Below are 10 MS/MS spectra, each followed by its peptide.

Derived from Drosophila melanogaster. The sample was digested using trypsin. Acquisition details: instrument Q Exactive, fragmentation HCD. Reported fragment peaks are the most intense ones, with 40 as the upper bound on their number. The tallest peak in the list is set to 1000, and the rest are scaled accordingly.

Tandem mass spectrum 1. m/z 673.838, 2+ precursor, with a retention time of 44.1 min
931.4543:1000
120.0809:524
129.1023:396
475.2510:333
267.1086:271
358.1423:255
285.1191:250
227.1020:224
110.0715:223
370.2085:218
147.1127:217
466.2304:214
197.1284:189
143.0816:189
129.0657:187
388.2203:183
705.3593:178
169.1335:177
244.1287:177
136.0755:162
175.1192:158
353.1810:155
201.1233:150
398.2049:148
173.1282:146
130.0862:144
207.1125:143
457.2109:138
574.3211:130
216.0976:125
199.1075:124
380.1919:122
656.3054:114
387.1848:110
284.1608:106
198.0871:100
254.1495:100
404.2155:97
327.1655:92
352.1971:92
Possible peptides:
* AGSSLPEMVAQEK | 99%
Fragment annotation: b2 at 129.0657, y1-H2O at 129.1023, y1-NH3 at 130.0862, y1 at 147.1127, internal SL-CO at 173.1282, b3-H2O at 198.0871, internal PE-CO at 199.1075, internal SL at 201.1233, b3 at 216.0976, internal PE at 227.1020, b4-H2O at 285.1191, y6^2+ at 353.1810, internal PEM at 358.1423, y3-NH3 at 387.1848, b5-H2O at 398.2049, y3 at 404.2155, internal PEMV at 457.2109, y8^2+ at 466.2304, y4 at 475.2510, y5 at 574.3211, internal PEMVAQ at 656.3054, y6 at 705.3593, y8 at 931.4543

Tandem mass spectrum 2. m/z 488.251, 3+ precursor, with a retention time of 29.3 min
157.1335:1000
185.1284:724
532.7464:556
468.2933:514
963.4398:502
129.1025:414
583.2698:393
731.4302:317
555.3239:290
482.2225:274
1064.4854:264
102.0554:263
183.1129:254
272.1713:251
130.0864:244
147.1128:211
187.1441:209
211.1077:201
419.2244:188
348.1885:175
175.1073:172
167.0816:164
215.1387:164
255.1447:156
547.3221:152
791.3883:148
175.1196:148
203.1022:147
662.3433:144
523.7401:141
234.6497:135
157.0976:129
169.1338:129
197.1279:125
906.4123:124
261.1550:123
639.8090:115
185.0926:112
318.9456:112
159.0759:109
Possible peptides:
* LALTTGDEDKASGGK | 99%
Fragment annotation: imm E at 102.0554, y1-H2O at 129.1025, y1-NH3 at 130.0864, y1 at 147.1128, a2 at 157.1335, internal TG at 159.0759, internal TT-CO at 175.1073, internal TT-H2O at 185.0926, b2 at 185.1284, internal LT-CO at 187.1441, internal LT-H2O at 197.1279, internal TT at 203.1022, internal LT at 215.1387, y3 at 261.1550, y4 at 348.1885, y5 at 419.2244, y10^2+ at 482.2225, y11-H2O^2+ at 523.7401, y11^2+ at 532.7464, y6 at 547.3221, y12^2+ at 583.2698, y13^2+ at 639.8090, y7 at 662.3433, y8 at 791.3883, y9 at 906.4123, y10 at 963.4398, y11 at 1064.4854

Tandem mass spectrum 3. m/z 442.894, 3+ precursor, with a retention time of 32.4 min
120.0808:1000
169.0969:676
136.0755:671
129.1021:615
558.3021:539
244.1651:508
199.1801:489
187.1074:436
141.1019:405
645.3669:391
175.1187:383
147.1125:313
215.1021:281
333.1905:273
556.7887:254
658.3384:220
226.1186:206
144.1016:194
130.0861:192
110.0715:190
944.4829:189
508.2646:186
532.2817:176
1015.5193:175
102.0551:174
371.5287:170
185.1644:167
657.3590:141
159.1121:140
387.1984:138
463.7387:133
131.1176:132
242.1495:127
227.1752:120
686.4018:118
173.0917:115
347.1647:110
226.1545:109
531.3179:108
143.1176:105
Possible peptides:
* VDPAEEKPQWK | 99%
Fragment annotation: imm E at 102.0551, y1-H2O at 129.1021, y1-NH3 at 130.0861, y1 at 147.1125, a2 at 187.1074, b2 at 215.1021, y2 at 333.1905, y9^3+ at 371.5287, y7-H2O^2+ at 463.7387, y8^2+ at 508.2646, y9^2+ at 556.7887, y4 at 558.3021, y5 at 686.4018, y7 at 944.4829, y8 at 1015.5193

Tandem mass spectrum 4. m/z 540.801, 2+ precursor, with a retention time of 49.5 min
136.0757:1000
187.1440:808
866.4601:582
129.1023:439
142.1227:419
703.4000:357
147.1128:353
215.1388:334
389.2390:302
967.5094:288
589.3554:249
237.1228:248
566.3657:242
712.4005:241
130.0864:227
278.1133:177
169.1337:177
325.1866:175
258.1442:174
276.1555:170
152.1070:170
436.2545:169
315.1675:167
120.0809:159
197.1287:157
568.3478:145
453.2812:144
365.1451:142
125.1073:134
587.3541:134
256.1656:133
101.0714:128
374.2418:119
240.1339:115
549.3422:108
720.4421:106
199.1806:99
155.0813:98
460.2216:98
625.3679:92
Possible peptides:
* LTYNSLLEK | 99%
Fragment annotation: y1-H2O at 129.1023, y1-NH3 at 130.0864, imm Y at 136.0757, y1 at 147.1128, a2 at 187.1440, b2-H2O at 197.1287, b2 at 215.1388, y2-H2O at 258.1442, y2 at 276.1555, internal YN at 278.1133, internal NSL at 315.1675, internal YNS at 365.1451, y3 at 389.2390, y5 at 589.3554, y6 at 703.4000, y7 at 866.4601, y8 at 967.5094

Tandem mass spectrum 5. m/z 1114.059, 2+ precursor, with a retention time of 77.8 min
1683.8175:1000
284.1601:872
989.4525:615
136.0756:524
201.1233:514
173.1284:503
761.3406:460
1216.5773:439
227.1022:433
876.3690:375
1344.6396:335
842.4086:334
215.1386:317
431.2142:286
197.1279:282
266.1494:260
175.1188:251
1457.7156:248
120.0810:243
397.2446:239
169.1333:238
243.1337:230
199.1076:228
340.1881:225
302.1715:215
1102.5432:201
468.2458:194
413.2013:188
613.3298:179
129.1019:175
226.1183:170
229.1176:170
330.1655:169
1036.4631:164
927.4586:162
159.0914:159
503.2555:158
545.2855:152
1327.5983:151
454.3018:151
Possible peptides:
* LTSLEPEIQNILDEEQAER | 99%
Fragment annotation: internal SL-CO at 173.1284, y1 at 175.1188, b2-H2O at 197.1279, internal EP-CO at 199.1076, internal SL at 201.1233, b2 at 215.1386, internal EP at 227.1022, internal LD at 229.1176, internal LE at 243.1337, b3-H2O at 284.1601, b3 at 302.1715, internal SLE at 330.1655, internal LEP at 340.1881, b4-H2O at 397.2446, internal TSLE at 431.2142, internal PEIQ at 468.2458, y4 at 503.2555, y6 at 761.3406, y14^2+ at 842.4086, y7 at 876.3690, y8 at 989.4525, y9 at 1102.5432, y10 at 1216.5773, y11-NH3 at 1327.5983, y11 at 1344.6396, y12 at 1457.7156, y14 at 1683.8175

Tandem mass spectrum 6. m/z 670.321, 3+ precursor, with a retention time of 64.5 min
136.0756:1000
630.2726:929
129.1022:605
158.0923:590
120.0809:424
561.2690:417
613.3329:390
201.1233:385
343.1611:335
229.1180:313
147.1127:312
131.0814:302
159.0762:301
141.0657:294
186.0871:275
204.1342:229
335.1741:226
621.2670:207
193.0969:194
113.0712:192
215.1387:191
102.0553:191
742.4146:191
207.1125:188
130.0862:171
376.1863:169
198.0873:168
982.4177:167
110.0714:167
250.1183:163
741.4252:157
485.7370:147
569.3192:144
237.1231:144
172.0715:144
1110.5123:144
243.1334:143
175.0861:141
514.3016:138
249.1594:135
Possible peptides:
* NAESAIEALKEYEPEMGK | 90%
Fragment annotation: imm E at 102.0553, y1-H2O at 129.1022, y1-NH3 at 130.0862, imm Y at 136.0756, y1 at 147.1127, a2 at 158.0923, b2 at 186.0871, y2 at 204.1342, y3 at 335.1741, y5 at 561.2690, y8 at 982.4177, y9 at 1110.5123

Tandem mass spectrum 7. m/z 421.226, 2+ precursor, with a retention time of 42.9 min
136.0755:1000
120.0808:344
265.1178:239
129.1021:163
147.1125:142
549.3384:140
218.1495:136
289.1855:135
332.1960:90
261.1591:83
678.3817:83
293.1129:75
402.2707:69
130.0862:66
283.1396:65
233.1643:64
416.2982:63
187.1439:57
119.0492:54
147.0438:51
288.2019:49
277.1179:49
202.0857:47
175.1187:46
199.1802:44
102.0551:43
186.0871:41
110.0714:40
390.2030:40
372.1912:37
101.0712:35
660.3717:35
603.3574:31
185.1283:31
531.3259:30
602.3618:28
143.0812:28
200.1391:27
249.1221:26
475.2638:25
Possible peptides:
* YEFLAAK | 99%
Fragment annotation: imm E at 102.0551, imm F at 120.0808, y1-H2O at 129.1021, y1-NH3 at 130.0862, imm Y at 136.0755, internal AA at 143.0812, y1 at 147.1125, internal LA at 185.1283, y2-H2O at 200.1391, y2 at 218.1495, internal FL-CO at 233.1643, internal EF-CO at 249.1221, internal FL at 261.1591, a2 at 265.1178, internal EF at 277.1179, y3 at 289.1855, b2 at 293.1129, internal FLA at 332.1960, internal EFL-H2O at 372.1912, internal EFL at 390.2030, y4 at 402.2707, y5 at 549.3384, y6-H2O at 660.3717, y6 at 678.3817

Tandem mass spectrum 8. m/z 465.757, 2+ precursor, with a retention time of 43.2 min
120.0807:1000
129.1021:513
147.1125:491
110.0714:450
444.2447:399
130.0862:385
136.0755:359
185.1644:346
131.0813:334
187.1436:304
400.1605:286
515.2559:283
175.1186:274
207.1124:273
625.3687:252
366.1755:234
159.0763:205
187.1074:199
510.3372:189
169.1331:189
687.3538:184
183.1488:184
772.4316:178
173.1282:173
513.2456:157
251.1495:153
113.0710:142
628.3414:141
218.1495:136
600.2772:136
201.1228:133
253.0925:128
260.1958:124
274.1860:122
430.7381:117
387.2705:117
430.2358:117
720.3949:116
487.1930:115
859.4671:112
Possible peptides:
* ASFDHLLK | 99%
Fragment annotation: imm H at 110.0714, imm F at 120.0807, y1-H2O at 129.1021, y1-NH3 at 130.0862, a2 at 131.0813, y1 at 147.1125, b2 at 159.0763, y2 at 260.1958, internal DHL at 366.1755, internal FDH at 400.1605, y7^2+ at 430.2358, y7^2+ isotope at 430.7381, internal SFDH at 487.1930, y4 at 510.3372, internal FDHL at 513.2456, y5 at 625.3687, y6 at 772.4316, y7 at 859.4671

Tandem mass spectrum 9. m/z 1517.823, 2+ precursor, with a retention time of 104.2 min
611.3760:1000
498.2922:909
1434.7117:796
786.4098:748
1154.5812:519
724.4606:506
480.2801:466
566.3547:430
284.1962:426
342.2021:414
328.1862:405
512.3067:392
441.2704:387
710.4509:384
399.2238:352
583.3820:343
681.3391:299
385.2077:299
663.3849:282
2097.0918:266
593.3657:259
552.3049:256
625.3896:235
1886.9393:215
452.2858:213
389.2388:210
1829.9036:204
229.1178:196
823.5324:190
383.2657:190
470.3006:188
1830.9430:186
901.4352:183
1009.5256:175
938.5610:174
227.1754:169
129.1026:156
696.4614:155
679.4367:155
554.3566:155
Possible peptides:
* LGIVDLLVDPLGPGLQPAEQNTIEYLEK | 99%
Fragment annotation: y1-H2O at 129.1026, internal LL at 227.1754, internal DL at 229.1178, b3 at 284.1962, internal IVD at 328.1862, internal DLL at 342.2021, b4 at 383.2657, internal GIVD at 385.2077, y3 at 389.2388, internal IVDL at 441.2704, a5 at 470.3006, b5-H2O at 480.2801, b5 at 498.2922, y4 at 552.3049, a6 at 583.3820, b6-H2O at 593.3657, b6 at 611.3760, y5 at 681.3391, a7 at 696.4614, b7 at 724.4606, b8 at 823.5324, b9 at 938.5610, y8 at 1009.5256, y12 at 1434.7117, y16 at 1829.9036, y17 at 1886.9393, y19 at 2097.0918

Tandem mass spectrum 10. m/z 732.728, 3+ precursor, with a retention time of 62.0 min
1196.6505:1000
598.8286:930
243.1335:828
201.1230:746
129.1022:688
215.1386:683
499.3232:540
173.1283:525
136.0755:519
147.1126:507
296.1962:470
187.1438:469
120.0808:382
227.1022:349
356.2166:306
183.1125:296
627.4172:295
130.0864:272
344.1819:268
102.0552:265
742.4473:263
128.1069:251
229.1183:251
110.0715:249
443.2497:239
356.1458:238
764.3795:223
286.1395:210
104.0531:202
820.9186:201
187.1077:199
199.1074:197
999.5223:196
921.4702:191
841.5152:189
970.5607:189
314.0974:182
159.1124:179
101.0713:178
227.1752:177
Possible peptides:
* VTIELLDSEPEEVDKPAALK | 99%
Fragment annotation: imm E at 102.0552, y1-H2O at 129.1022, y1-NH3 at 130.0864, y1 at 147.1126, a2 at 173.1283, b2-H2O at 183.1125, internal TI-CO at 187.1438, internal EP-CO at 199.1074, b2 at 201.1230, internal TI at 215.1386, internal EP at 227.1022, internal LL at 227.1752, internal LD at 229.1183, internal IE at 243.1335, b3-H2O at 296.1962, internal TIE at 344.1819, internal EPE at 356.1458, internal IEL at 356.2166, b4 at 443.2497, y5 at 499.3232, y11^2+ at 598.8286, y6 at 627.4172, y7 at 742.4473, y14^2+ at 764.3795, y15^2+ at 820.9186, y8 at 841.5152, y9 at 970.5607, y11 at 1196.6505